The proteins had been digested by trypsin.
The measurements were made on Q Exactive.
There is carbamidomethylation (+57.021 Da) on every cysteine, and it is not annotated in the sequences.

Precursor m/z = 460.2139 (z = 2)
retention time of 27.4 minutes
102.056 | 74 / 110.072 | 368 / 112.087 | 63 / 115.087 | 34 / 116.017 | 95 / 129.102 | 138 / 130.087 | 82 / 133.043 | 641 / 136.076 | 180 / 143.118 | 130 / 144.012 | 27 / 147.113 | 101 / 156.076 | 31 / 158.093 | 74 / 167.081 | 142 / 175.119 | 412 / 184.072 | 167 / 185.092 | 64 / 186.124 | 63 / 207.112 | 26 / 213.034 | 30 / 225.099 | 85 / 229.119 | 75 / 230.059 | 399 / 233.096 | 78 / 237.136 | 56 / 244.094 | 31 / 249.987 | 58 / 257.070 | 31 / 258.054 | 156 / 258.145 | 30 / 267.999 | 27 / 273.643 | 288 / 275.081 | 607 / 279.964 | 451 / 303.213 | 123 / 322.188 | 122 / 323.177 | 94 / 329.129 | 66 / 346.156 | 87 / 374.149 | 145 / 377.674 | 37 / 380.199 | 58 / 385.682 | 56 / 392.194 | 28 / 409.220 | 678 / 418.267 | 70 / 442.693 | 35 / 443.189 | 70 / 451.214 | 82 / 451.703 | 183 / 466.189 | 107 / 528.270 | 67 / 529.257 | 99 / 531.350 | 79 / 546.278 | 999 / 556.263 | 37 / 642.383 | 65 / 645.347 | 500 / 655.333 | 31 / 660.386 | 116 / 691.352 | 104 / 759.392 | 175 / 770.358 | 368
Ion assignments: y1 at 175.12, y2 at 322.19, y3 at 409.22, y4 at 546.28, y4 2+ at 273.64, y5 at 645.35, y5 2+ at 323.18, y6 at 759.39, y6 2+ at 380.20, b2 at 275.08, b3 at 374.15, y1-NH3 at 158.09, y3-NH3 at 392.19, y4-H2O at 528.27, y4-NH3 at 529.26, b2-H2O at 257.07, b2-NH3 at 258.05, a1 at 133.04, a3 at 346.16, precursor-NH3 2+ at 451.70, int. HS at 225.10, int. VH at 237.14, imm H at 110.07, imm R-NH3 at 112.09
First choice: CNVHSFR (99%)
Monoisotopic mass: 918.4130 Da | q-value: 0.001 | Precursor neutral mass: 918.413 Da | Residues the ladder does not order: none